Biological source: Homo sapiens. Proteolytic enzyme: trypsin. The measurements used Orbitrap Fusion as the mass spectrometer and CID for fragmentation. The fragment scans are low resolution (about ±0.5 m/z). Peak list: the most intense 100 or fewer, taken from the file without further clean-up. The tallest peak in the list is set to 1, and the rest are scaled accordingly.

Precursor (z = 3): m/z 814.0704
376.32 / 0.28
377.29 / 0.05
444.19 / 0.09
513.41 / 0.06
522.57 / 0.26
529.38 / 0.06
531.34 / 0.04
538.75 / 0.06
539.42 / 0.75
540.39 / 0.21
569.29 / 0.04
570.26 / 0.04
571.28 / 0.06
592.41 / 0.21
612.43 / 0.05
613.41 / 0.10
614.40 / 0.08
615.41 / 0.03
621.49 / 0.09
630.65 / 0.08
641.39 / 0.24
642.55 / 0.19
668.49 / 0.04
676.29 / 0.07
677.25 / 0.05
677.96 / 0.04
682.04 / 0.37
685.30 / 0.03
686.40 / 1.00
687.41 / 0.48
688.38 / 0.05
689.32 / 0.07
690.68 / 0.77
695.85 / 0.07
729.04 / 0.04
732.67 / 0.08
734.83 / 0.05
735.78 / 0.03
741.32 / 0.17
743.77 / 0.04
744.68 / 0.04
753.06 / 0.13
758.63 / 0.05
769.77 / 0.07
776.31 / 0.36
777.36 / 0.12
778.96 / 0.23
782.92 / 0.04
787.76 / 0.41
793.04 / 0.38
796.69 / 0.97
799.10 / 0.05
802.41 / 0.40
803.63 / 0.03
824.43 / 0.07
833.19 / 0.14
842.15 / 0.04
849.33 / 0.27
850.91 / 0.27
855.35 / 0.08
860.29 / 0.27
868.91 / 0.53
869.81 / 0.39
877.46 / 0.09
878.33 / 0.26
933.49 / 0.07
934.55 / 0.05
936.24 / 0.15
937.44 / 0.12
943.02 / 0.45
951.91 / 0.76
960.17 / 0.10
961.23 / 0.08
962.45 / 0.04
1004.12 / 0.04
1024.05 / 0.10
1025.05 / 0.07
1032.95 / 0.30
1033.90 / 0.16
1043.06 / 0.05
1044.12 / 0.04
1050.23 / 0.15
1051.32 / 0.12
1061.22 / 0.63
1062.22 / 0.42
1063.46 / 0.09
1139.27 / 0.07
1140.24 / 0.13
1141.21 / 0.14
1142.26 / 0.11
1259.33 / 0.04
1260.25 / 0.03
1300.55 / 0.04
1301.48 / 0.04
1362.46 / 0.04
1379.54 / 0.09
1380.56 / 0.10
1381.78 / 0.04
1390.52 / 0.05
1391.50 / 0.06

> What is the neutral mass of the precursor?
Result 2439.189 Da; calc: (m/z − 1.00728) × 3.

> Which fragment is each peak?
376.32 -> y1, 539.42 -> y2, 686.40 -> y3, 849.33 -> y4, 936.24 -> y5, 1379.54 -> y9, 690.68 -> y9^2, 741.32 -> y10^2, 833.19 -> y12^2, 529.38 -> b3, 689.32 -> b4, 776.31 -> b5, 531.34 -> b8^2, 630.65 -> b10^2, 1390.52 -> b11, 695.85 -> b11^2, 753.06 -> b12^2, 796.69 -> b13^2, 878.33 -> b14^2, 951.91 -> b15^2, 1032.95 -> b16^2, 855.35 -> b6-18, 621.49 -> b10-18^2, 868.91 -> b14-18^2, 1024.05 -> b16-18^2, 377.29 -> y1 isotope, 540.39 -> y2 isotope, 687.41 -> y3 isotope, 777.36 -> b5 isotope, 937.44 -> y5 isotope

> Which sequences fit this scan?
  [TMT6plex]-GLEC[Carbamidomethyl]SPSTPTMNSYFYK[TMT6plex], probability 99%

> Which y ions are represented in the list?
y1, y2, y3, y4, y5, y9, y10 and y12.